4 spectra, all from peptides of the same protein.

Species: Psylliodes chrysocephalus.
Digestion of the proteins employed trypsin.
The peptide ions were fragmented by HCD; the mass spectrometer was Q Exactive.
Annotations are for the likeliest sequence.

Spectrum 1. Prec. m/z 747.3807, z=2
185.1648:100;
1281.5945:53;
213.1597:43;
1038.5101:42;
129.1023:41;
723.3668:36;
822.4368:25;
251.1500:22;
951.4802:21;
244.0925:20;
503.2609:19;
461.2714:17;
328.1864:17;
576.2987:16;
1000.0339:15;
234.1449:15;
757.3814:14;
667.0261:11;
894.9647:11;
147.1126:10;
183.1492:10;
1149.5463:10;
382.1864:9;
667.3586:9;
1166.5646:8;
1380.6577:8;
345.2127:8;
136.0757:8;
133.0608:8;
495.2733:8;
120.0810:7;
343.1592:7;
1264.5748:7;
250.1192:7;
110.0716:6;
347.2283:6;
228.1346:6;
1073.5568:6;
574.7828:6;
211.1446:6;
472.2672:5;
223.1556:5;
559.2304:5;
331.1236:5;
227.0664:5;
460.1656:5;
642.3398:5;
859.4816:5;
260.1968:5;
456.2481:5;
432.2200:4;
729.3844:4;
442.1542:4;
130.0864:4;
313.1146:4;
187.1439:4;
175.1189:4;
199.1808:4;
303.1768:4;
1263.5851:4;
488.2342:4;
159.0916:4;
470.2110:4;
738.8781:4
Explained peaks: [(147.1126, "y1"), (234.1449, "y2"), (347.2283, "y3"), (461.2714, "y4"), (576.2987, "y5"), (723.3668, "y6"), (822.4368, "y7"), (951.4802, "y8"), (1038.5101, "y9"), (1166.5646, "y10"), (1281.5945, "y11"), (1380.6577, "y12"), (213.1597, "b2"), (328.1864, "b3"), (456.2481, "b4"), (129.1023, "y1-H2O"), (130.0864, "y1-NH3"), (1149.5463, "y10-NH3"), (574.7828, "y10-H2O++"), (1263.5851, "y11-H2O"), (1264.5748, "y11-NH3"), (185.1648, "a2"), (228.1346, "internal-NL"), (244.0925, "internal-DQ"), (313.1146, "internal-DQS-H2O"), (331.1236, "internal-DQS"), (343.1592, "internal-VDQ"), (460.1656, "internal-DQSE"), (120.0810, "immonium F")]
Leading candidate: IVDQSEVFDNLSK
Match confidence: 99%

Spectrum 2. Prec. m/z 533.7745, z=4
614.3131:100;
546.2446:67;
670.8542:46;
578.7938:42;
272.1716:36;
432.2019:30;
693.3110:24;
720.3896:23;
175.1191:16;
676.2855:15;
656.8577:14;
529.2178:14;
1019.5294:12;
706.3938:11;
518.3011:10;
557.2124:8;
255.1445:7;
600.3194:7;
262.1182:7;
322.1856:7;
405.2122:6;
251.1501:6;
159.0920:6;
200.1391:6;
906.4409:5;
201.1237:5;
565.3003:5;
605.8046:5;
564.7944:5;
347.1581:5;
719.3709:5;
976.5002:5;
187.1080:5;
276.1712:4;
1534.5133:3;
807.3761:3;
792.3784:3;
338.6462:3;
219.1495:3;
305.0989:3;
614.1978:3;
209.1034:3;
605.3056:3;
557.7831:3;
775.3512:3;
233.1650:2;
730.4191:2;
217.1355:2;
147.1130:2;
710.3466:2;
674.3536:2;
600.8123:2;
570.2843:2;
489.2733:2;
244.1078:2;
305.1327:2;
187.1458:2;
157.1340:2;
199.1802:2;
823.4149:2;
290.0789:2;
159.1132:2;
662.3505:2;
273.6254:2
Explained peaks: [(175.1191, "y1"), (272.1716, "y2"), (432.2019, "y3"), (546.2446, "y4"), (273.6254, "y4++"), (693.3110, "y5"), (347.1581, "y5++"), (792.3784, "y6"), (976.5002, "y8"), (276.1712, "b2"), (405.2122, "b3"), (518.3011, "b4"), (807.3761, "b6"), (906.4409, "b7"), (1019.5294, "b8"), (578.7938, "b9++"), (614.3131, "b10++"), (670.8542, "b11++"), (720.3896, "b12++"), (255.1445, "y2-NH3"), (529.2178, "y4-NH3"), (676.2855, "y5-NH3"), (338.6462, "y5-NH3++"), (775.3512, "y6-NH3"), (719.3709, "y12-NH3++"), (570.2843, "b9-NH3++"), (605.3056, "b10-H2O++"), (605.8046, "b10-NH3++"), (662.3505, "b11-NH3++"), (209.1034, "internal-HA"), (251.1501, "internal-LH"), (262.1182, "internal-FN"), (290.0789, "internal-C(+57.02)E"), (322.1856, "internal-LHA")]
Leading candidate: KFEIC(+57.02)EVLHALVFNC(+57.02)PR
Match confidence: 99%

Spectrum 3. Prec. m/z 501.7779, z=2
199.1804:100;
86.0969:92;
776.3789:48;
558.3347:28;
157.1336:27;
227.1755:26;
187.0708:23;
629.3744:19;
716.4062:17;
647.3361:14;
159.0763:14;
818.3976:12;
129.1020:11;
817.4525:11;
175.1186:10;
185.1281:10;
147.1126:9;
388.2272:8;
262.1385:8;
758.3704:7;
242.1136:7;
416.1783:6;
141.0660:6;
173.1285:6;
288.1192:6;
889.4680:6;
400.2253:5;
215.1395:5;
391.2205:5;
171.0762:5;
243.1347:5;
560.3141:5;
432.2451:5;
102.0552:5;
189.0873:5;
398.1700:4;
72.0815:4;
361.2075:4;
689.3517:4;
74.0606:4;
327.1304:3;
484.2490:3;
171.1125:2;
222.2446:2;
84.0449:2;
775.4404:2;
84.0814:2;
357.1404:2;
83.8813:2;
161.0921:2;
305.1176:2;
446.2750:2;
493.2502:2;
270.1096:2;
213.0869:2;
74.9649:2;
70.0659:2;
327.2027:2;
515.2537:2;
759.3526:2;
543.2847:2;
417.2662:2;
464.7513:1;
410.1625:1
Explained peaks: [(147.1126, "y1"), (262.1385, "y2"), (361.2075, "y3"), (432.2451, "y4"), (647.3361, "y6"), (776.3789, "y7"), (889.4680, "y8"), (227.1755, "b2"), (129.1020, "y1-H2O"), (543.2847, "y5-NH3"), (758.3704, "y7-H2O"), (759.3526, "y7-NH3"), (199.1804, "a2"), (171.1125, "internal-AV"), (215.1395, "internal-IE-CO"), (243.1347, "internal-IE"), (416.1783, "internal-ESQA"), (72.0815, "immonium V"), (84.0449, "immonium E-H2O"), (84.0814, "immonium K-NH3"), (86.0969, "immonium L/I"), (102.0552, "immonium E")]
Leading candidate: LIESQAVDK
Match confidence: 99%

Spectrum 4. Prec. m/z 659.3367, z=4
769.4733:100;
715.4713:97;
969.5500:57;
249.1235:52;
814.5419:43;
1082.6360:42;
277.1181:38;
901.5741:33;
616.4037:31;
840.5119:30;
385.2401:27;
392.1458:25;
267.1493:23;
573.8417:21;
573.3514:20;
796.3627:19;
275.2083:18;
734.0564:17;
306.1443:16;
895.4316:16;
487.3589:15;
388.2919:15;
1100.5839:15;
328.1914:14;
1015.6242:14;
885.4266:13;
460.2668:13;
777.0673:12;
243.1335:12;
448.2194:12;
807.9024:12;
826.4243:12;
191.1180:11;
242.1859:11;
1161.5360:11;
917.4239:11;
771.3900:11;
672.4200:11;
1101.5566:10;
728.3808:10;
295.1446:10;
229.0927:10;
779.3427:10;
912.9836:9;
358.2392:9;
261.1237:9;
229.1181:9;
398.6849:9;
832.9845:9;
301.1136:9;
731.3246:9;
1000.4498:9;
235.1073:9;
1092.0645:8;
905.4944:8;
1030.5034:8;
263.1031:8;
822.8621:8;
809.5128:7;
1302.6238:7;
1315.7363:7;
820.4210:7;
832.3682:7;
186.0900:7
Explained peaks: [(275.2083, "y2"), (388.2919, "y3"), (487.3589, "y4"), (616.4037, "y5"), (715.4713, "y6"), (358.2392, "y6++"), (814.5419, "y7"), (901.5741, "y8"), (1015.6242, "y9"), (1315.7363, "y12"), (832.9845, "y15++"), (912.9836, "y16++"), (1100.5839, "y19++"), (734.0564, "y19+++"), (777.0673, "y20+++"), (306.1443, "b3"), (1092.0645, "y19-NH3++"), (301.1136, "internal-DAN"), (392.1458, "internal-FED")]
Leading candidate: SAFEDFLC(+57.02)HLVDANNSVVEVLKK
Match confidence: 99%

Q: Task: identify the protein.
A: Neurochondrin-like protein (PSYICH_LOCUS10951, A0A9P0GHT7).

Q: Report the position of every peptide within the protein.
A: LIESQAVDK (144-152), KFEICEVLHALVFNCPR (209-225), IVDQSEVFDNLSK (538-550), SAFEDFLCHLVDANNSVVEVLKK (686-708).

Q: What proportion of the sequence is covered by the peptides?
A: 62 out of 730 residues (8%).